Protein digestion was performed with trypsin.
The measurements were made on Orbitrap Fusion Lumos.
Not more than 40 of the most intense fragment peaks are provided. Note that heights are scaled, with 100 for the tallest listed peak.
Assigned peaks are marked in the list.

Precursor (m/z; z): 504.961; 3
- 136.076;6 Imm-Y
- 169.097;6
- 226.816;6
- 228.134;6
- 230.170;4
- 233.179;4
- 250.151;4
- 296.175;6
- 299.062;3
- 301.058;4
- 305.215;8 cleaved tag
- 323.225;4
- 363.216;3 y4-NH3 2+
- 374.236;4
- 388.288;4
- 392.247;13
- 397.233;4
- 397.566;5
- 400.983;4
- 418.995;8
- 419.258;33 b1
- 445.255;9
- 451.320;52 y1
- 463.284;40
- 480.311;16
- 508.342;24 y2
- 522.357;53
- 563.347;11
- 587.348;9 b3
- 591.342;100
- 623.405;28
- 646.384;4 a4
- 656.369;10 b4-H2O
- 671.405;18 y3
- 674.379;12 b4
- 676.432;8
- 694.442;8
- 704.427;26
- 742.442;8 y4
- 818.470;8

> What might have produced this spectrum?
(+304.21)-NPASPAYGK(+304.21)
Chance of being right: 99%

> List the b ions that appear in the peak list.
b1, b3 and b4.